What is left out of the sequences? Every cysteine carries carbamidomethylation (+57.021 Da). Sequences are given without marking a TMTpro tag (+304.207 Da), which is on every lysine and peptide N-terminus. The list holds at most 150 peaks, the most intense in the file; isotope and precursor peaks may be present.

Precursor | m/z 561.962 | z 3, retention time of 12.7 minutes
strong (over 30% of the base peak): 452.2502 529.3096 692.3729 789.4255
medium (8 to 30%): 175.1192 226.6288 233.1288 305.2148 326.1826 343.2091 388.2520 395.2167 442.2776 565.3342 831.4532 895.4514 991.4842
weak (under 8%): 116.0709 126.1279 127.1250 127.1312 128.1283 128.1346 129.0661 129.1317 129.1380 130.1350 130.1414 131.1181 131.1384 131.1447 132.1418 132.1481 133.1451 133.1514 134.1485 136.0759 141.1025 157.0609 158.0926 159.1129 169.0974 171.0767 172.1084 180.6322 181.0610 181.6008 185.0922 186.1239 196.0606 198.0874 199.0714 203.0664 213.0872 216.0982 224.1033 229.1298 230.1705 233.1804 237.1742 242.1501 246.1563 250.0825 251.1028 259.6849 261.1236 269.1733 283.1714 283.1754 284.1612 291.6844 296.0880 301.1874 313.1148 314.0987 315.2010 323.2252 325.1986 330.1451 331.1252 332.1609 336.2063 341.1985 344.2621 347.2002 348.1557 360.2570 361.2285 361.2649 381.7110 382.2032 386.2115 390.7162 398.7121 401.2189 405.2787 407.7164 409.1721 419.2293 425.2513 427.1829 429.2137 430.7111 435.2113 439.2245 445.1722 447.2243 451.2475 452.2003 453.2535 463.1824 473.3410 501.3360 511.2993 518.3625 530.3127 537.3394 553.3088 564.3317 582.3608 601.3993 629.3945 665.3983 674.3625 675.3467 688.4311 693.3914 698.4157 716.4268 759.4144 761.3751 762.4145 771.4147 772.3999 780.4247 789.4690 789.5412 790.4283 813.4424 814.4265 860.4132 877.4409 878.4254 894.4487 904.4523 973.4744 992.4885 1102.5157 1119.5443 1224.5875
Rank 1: M[Oxidation]LQSDPYSVPAR
Match confidence: almost certain, 99%
Modified residues: oxidation on M1
Elemental formula: C67[13C]7H119N17[15N]2O23S
Explained intensity: 83%
Bonds covered: 11 of 11
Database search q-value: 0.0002
Protein: Vinculin (Vcl, Q64727)
Residues: 94-105
Observed mass: 1682.864 Da
Specificity: one end was not made by the enzyme
Order not shown by the fragments: none
Ion assignments: 126.1279 reporter ion, 127.1250 reporter ion, 127.1312 reporter ion, 128.1283 reporter ion, 128.1346 reporter ion, 129.1317 reporter ion, 129.1380 reporter ion, 130.1350 reporter ion, 130.1414 reporter ion, 131.1384 reporter ion, 131.1447 reporter ion, 132.1418 reporter ion, 132.1481 reporter ion, 133.1451 reporter ion, 133.1514 reporter ion, 134.1485 reporter ion, 136.0759 imm(Y), 141.1025 internal PA-28, 158.0926 y1-17, 169.0974 internal PA, 172.1084 y3^2+, 175.1192 y1, 185.0922 internal DP-28, 198.0874 internal QS-18, 203.0664 internal SD, 213.0872 internal DP, 216.0982 internal QS, 229.1298 y2-17, 233.1288 internal PY-28, 242.1501 internal LQ, 246.1563 y2, 251.1028 internal YS, 261.1236 internal PY, 284.1612 internal SVP, 305.2148 tag ion, 313.1148 internal QSD-18, 325.1986 y3-18, 326.1826 y3-17, 330.1451 internal PYS-18, 331.1252 internal QSD, 343.2091 y3, 348.1557 internal PYS, 386.2115 y7-18^2+, 395.2167 y7^2+, 425.2513 y4-17, 442.2776 y4, 447.2243 internal PYSV, 452.2502 b1, 453.2535 b1 iso1, 463.1824 internal SDPY, 501.3360 b2-64, 511.2993 y5-18, 529.3096 y5, 530.3127 y5 iso1, 537.3394 a2, 565.3342 b2, 629.3945 b3-64, 665.3983 a3, 674.3625 y6-18, 675.3467 y6-17, 692.3729 y6, 693.3914 b3, 716.4268 b4-64, 762.4145 b4-18, 771.4147 y7-18, 772.3999 y7-17, 780.4247 b4, 789.4255 y7, 790.4283 y7 iso1, 831.4532 b5-64, 877.4409 b5-18, 878.4254 b5-17, 895.4514 b5, 904.4523 y8, 973.4744 y9-18, 991.4842 y9, 992.4885 y9 iso1, 1102.5157 y10-17, 1119.5443 y10, 1224.5875 b8-18

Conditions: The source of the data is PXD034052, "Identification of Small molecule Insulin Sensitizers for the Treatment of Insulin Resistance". Source species: Mus musculus. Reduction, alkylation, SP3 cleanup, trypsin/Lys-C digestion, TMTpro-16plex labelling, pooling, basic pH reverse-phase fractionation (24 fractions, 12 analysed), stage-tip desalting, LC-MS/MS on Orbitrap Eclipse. Protein digestion was performed with trypsin. The spectra come from Orbitrap Eclipse, and fragmentation was by HCD.